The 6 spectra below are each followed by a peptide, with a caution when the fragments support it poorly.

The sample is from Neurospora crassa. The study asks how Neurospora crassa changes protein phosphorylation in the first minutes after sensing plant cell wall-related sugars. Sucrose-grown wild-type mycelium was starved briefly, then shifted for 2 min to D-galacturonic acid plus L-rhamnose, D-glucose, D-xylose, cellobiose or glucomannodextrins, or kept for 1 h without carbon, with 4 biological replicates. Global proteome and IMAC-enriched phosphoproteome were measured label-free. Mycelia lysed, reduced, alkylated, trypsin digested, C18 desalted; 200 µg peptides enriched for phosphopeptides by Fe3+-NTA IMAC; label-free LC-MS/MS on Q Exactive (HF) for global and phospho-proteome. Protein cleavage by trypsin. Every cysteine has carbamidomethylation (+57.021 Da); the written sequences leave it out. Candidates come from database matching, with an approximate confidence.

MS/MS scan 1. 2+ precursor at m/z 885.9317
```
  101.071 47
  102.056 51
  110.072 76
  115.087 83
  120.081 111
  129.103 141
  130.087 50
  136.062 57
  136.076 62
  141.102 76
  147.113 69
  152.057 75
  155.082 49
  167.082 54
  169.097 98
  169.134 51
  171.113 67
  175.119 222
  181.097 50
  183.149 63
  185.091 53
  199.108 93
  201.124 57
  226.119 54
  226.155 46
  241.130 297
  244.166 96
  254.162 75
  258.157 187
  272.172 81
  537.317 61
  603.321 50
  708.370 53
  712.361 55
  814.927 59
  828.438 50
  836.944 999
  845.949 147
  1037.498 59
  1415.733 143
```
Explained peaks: y(1) +R at 175.119; y(6) at 603.321; y(10) at 1037.498; b(2) +TR at 258.157; y(14)-H3PO4 at 1415.733; y(14)-H3PO4²⁺ at 708.370; b(2)-NH3 at 241.130; b(5)-H3PO4 at 537.317; parent-H3PO4²⁺ at 836.944; RP internal at 254.162; imm(E) at 102.056; imm(Y) at 136.076
Best hit: TRPLS[Phospho]VYAAENAAATR
Estimated confidence: 90%

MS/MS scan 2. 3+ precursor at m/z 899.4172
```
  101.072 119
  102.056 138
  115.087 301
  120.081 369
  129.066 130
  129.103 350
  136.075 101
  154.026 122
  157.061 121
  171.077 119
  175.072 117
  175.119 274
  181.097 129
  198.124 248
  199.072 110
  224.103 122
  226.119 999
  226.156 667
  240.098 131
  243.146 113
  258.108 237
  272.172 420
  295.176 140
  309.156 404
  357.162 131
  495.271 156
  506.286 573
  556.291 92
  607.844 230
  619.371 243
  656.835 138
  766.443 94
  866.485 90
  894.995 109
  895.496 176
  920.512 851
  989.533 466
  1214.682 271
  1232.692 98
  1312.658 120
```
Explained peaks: y(1) +R at 175.119; y(2) +P at 272.172; y(4) +PH at 506.286; y(5) +L at 619.371; y(6) +F at 766.443; y(8) +PG at 920.512; y(11) +PKS[Phospho] at 1312.658; y(11)²⁺ at 656.835; b(2) +SS at 175.072; y(9)-H3PO4 at 989.533; y(9)-H3PO4²⁺ at 495.271; y(11)-H3PO4 at 1214.682; y(11)-H3PO4²⁺ at 607.844; b(2)-H2O at 157.061; b(3)-H3PO4 at 258.108; PQ-CO internal at 198.124; PQ internal at 226.119; PK internal at 226.156; PQM internal at 357.162; imm(Q) at 101.072; imm(F) at 120.081
Best hit: SST[Phospho]PQMGGISGTSIPKS[Phospho]PGFLPHPR
Estimated confidence: 30%
Next best: SSTPQMGGISGTS[Phospho]IPKS[Phospho]PGFLPHPR (prob. 20%); SSTPQMGGIS[Phospho]GTSIPKS[Phospho]PGFLPHPR (prob. 15%); S[Phospho]STPQMGGISGTSIPKS[Phospho]PGFLPHPR (prob. 5%); something else (prob. 30%)

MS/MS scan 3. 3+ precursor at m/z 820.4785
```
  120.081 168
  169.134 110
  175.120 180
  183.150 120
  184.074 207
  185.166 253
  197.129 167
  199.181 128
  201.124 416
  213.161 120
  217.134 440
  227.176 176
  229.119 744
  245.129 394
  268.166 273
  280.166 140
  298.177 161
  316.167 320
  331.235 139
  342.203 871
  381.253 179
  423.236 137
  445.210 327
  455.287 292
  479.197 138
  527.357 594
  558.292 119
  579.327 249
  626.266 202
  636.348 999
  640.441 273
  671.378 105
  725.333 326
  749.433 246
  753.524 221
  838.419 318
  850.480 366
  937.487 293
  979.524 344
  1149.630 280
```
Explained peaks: y(3) +ALK at 331.235; y(5) +PV at 527.357; y(6) +L at 640.441; y(7) +L at 753.524; b(2) +LV at 213.161; b(7) at 838.419; b(8) +V at 937.487; a(2) at 185.166; PVA internal at 268.166; PFA internal at 316.167; LPVA internal at 381.253; PFAE internal at 445.210; PFSM[Oxidation] internal at 479.197; PFAEL internal at 558.292; PFSM[Oxidation]F internal at 626.266; PFAELL internal at 671.378; PFSM[Oxidation]FV internal at 725.333; imm(F) at 120.081
Best hit: LVPFSM[Oxidation]FVIVPFAELLLPVALK
Estimated confidence: 90%

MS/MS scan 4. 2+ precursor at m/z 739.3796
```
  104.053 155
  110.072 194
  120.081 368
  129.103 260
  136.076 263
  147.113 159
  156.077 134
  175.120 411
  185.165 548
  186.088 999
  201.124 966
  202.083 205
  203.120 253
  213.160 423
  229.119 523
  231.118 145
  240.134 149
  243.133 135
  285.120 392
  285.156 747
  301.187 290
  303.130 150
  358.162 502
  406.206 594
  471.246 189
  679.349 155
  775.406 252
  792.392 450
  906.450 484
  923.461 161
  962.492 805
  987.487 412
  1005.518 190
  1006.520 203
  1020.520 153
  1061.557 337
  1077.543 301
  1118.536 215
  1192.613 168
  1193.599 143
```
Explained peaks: y(1) +R at 175.120; y(4) +SGS at 406.206; y(8) at 792.392; y(10) +GI at 962.492; y(11) +V at 1061.557; y(12) +M at 1192.613; b(2) +AN at 186.088; b(3) +V at 285.156; imm(M) at 104.053
Best hit: ANVMVGISLADSGSR with an M+1 precursor
Estimated confidence: 90%

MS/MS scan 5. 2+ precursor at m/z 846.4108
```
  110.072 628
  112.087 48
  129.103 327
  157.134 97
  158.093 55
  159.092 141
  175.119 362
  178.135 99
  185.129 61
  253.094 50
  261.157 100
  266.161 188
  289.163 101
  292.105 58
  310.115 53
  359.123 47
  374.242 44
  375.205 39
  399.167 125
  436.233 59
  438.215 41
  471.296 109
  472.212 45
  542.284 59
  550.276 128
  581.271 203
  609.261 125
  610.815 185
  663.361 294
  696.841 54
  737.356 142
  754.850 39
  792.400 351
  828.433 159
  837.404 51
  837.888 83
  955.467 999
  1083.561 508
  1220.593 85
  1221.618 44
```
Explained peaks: y(1) +R at 175.119; y(3) +GG at 289.163; y(4) +F at 436.233; y(5) +N at 550.276; y(6) +L at 663.361; y(7) +E at 792.400; y(8) +Y at 955.467; y(9) +K at 1083.561; y(9)²⁺ at 542.284; y(10)²⁺ +H at 610.815; y(12)²⁺ +GD at 696.841; b(2) +LA at 185.129; b(5) +DGD at 472.212; b(6) +H at 609.261; b(7) +K at 737.356; y(1)-NH3 at 158.093; a(2) at 157.134; a(6) at 581.271; parent-H2O²⁺ at 837.404; parent-NH3²⁺ at 837.888; DH internal at 253.094; HK internal at 266.161; GDH internal at 310.115; ADGD internal at 359.123; LNF internal at 375.205; imm(H) at 110.072; imm(R-NH3) at 112.087
Best hit: LADGDHKYELNFGGR
Estimated confidence: 99%

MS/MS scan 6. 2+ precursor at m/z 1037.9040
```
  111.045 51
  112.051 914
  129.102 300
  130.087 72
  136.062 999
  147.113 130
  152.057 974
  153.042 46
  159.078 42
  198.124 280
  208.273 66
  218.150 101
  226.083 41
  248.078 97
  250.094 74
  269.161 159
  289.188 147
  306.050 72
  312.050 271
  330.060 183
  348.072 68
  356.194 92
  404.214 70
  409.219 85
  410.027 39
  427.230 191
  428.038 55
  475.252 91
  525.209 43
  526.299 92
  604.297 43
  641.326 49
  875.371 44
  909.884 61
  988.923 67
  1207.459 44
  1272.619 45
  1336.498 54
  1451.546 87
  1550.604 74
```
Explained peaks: y(1) +K at 147.113; y(2) +A at 218.150; y(3) +A at 289.188; y(4) +D at 404.214; y(5) +A at 475.252; y(6) +E at 604.297; y(11) at 1207.459; y(12) +E at 1336.498; y(13) +D at 1451.546; y(14) +V at 1550.604; y(16)²⁺ +KA at 875.371; b(2) +SA at 159.078; b(5) +S[Phospho]KA at 525.209; y(1)-H2O at 129.102; y(1)-NH3 at 130.087; y(17)-H3PO4²⁺ at 909.884; b(4)-H3PO4 at 356.194; b(5)-H3PO4 at 427.230; b(6)-H3PO4 at 526.299; b(7)-H3PO4 at 641.326; parent-H3PO4²⁺ at 988.923
Best hit: SAS[Phospho]KAVDEDDDEEEADAAK
Estimated confidence: 95%